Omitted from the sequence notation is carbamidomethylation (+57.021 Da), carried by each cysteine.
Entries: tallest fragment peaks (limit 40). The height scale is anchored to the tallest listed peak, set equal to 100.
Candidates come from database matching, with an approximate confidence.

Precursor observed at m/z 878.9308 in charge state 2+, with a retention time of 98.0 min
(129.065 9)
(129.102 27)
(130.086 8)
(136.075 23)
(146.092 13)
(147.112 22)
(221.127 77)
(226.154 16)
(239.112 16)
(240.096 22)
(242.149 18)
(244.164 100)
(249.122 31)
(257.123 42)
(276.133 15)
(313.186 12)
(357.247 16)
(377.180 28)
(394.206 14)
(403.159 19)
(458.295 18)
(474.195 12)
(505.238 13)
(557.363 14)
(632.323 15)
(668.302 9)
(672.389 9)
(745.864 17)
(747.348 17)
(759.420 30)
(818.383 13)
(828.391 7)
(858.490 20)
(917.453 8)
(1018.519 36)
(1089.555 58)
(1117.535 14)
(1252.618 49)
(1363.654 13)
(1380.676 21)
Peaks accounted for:
129.102 y1-H2O+
130.086 y1-NH3+
136.075 imm(Y)
147.112 y1+
221.127 a2+
226.154 y2-H2O+
244.164 y2+
249.122 b2+
257.123 QQ internal
276.133 FQ internal
357.247 y3+
377.180 b3+
458.295 y4+
505.238 b4+
557.363 y5+
668.302 b5+
672.389 y6+
745.864 y13-H2O++
759.420 y7+
858.490 y8+
1018.519 y9+
1089.555 y10+
1252.618 y11+
1363.654 y12-NH3+
1380.676 y12+
Proposed sequence: TFQQYACVSDVTLPK (confidence 99%)
Modified residues: only the fixed ones
Stretches of unproven order: T1-F2

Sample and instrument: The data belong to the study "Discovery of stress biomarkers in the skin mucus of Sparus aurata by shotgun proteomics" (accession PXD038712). The origin of the sample is Sparus aurata. Skin mucus diluted, solubilised with DTT/EDTA buffer, cleaned up with a 2D clean-up kit, SP3 preparation, trypsin/LysC digestion; nanoLC C18 (50 cm) on Q Exactive, positive DDA top-10 HCD. Experimental condition: material: skin mucus; treatment: hypoxia. The enzyme used for digestion was trypsin. Analysis was carried out on Q Exactive.